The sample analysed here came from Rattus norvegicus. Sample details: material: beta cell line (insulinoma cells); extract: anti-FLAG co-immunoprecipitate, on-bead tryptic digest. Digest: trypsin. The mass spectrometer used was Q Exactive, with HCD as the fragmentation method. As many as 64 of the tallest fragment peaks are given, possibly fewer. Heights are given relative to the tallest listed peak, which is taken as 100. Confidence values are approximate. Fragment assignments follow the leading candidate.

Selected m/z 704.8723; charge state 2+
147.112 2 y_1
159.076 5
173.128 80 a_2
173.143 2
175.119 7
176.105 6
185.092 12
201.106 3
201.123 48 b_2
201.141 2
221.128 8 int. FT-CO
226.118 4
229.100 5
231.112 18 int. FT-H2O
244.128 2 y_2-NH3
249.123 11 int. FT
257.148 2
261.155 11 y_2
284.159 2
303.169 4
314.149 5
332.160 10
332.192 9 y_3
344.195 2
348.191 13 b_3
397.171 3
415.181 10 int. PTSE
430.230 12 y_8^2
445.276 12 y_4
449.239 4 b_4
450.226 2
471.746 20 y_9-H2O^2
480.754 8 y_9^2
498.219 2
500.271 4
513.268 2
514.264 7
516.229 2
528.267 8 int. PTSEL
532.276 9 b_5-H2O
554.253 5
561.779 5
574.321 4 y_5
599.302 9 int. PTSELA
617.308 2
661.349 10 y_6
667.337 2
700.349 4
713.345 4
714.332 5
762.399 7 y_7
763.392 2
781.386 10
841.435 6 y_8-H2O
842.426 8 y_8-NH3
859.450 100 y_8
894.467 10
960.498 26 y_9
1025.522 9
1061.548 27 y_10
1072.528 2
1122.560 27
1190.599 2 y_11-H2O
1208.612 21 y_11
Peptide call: SIFTTPTSELANK - high, 99%
Modified residues: none
Molecular formula: C62H101N15O22
Monoisotopic mass: 1407.7246 Da
Error: +3.9 ppm
Share of listed intensity explained: 73%
Protein's organism: Rattus norvegicus
Precursor neutral mass: 1407.730 Da
Probable second peptide in the scan: TGQPMINLYTDR (2+), giving 159.076 b_2, 175.119 y_1, 554.253 y_4, 667.337 y_5, 781.386 y_6, 894.467 y_7, 1122.560 y_9